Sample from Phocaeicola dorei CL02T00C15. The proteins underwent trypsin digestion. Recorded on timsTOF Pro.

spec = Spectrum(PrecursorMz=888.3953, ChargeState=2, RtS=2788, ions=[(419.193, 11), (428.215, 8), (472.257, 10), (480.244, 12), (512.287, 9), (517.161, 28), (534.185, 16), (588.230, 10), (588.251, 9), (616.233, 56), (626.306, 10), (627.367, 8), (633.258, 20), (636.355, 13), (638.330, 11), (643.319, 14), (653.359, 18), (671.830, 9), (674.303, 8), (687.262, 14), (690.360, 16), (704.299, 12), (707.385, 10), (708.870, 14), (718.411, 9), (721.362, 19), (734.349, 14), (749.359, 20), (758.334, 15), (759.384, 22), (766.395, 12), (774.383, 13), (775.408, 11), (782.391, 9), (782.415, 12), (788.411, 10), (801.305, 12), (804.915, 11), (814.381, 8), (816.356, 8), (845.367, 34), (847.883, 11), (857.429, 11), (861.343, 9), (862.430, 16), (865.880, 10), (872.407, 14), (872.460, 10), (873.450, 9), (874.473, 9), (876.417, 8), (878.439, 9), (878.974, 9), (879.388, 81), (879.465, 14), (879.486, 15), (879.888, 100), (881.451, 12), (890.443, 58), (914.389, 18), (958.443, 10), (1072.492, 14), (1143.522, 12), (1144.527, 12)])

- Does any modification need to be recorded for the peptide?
  Yep: oxidation on M2.

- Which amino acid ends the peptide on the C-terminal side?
  Lysine [K].

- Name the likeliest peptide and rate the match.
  {"QM[+15.9949]EEVANISDYFADK": 0.99}

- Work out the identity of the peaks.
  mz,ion
480.24,y4
643.32,y5
758.33,y6
845.37,y7
958.44,y8
1072.49,y9
1143.52,y10
534.19,b4
633.26,b5
704.30,b6
517.16,b4-NH3
616.23,b5-NH3
687.26,b6-NH3
801.31,b7-NH3
914.39,b8-NH3
879.39,prec-H2O^2
879.89,prec-NH3^2
1144.53,y10 isotope

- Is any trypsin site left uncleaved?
  None were missed.

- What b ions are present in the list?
  b4, b5 and b6.

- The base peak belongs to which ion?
  Ion: prec-NH3^2. m/z: 879.888. Corresponds to the whole peptide after loss of ammonia.